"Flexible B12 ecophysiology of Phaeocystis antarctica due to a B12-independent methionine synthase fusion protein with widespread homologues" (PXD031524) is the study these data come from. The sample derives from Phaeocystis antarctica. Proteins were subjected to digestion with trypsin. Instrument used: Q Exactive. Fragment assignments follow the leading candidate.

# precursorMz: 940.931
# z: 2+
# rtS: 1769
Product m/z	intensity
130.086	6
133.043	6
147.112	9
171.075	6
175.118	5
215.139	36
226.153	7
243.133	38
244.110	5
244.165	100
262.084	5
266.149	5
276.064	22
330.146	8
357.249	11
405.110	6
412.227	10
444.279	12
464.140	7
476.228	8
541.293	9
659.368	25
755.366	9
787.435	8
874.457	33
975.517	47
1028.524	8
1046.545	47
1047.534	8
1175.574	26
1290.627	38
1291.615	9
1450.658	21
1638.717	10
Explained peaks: [(147.112, "y1 +K"), (244.165, "y2 +P"), (357.249, "y3 +L"), (444.279, "y4 +S"), (659.368, "y6 +SQ"), (787.435, "y7 +Q"), (874.457, "y8 +S"), (975.517, "y9 +T"), (1046.545, "y10 +A"), (1175.574, "y11 +E"), (1290.627, "y12 +D"), (1450.658, "y13 +C(+57.02)"), (1638.717, "y15 +ST"), (243.133, "b2 +LE"), (130.086, "y1-NH3"), (226.153, "y2-H2O"), (1028.524, "y10-H2O"), (215.139, "a2"), (262.084, "int. TC(+57.02)"), (276.064, "int. C(+57.02)D"), (464.140, "int. STC(+57.02)D"), (133.043, "imm(C(cam))")]
Best match: LESTC(+57.02)DEATSQSQSLPK
ID confidence: 0.99
Not ruled out: none
Mods: carbamidomethylation on C5
Share of listed intensity explained: 86%
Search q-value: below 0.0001
Observed mass: 1879.847 Da